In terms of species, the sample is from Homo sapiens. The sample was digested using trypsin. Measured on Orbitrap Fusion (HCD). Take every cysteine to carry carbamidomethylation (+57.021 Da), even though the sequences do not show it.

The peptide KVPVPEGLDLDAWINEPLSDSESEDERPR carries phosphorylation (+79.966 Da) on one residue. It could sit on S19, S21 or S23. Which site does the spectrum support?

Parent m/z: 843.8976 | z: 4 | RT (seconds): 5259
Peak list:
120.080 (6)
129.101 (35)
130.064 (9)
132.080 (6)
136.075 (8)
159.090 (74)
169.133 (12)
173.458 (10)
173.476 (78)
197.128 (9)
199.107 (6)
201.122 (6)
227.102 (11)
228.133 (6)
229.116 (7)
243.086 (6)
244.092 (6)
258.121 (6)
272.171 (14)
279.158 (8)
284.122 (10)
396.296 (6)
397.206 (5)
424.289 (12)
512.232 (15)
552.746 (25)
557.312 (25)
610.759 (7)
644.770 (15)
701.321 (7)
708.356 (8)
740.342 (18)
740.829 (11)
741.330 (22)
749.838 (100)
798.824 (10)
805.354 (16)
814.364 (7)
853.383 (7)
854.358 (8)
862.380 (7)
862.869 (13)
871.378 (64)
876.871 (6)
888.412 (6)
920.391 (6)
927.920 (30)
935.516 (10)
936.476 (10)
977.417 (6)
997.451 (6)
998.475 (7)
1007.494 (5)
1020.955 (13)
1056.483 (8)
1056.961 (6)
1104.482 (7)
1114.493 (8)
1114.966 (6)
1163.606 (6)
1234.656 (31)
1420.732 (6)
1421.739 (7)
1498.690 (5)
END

S19 fits y(9)++ at 552.746 and y(9)+ at 1104.482; the alternative, S21, fails to. Agreement with y(9)++ at 552.746, y(7)+ at 888.412 and y(9)+ at 1104.482 is found for S19 but not for S23. S19 carries the modification: KVPVPEGLDLDAWINEPLS[+79.9663]DSESEDERPR.

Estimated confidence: very strong, 99%
Explained peaks: immonium W at 159.090, internal VP-CO at 169.133, internal VP at 197.128, internal PE-CO at 199.107, internal LD-CO at 201.122, internal PE at 227.102, internal IN at 228.133, internal LD at 229.116, internal NE at 244.092, internal AW at 258.121, y(2)+ at 272.171, y(4)++ at 279.158, internal PEG at 284.122, a(4)+ at 396.296, internal PEGL at 397.206, b(4)+ at 424.289, internal PEGLD at 512.232, y(9)++ at 552.746, y(4)+ at 557.312, y(11)-H3PO4++ at 644.770, y(12)-H3PO4++ at 701.321, y(13)-H3PO4++ at 749.838, y(13)++ at 798.824, y(14)-H3PO4++ at 814.364, y(7)-NH3+ at 871.378, y(7)+ at 888.412, y(16)-H3PO4++ at 927.920, b(9)+ at 935.516, y(17)-H3PO4++ at 1020.955, y(18)-H3PO4++ at 1056.483, y(9)+ at 1104.482, b(11)+ at 1163.606, b(12)+ at 1234.656, b(13)+ at 1420.732, b(13)+ M+1 at 1421.739, y(13)-H3PO4+ at 1498.690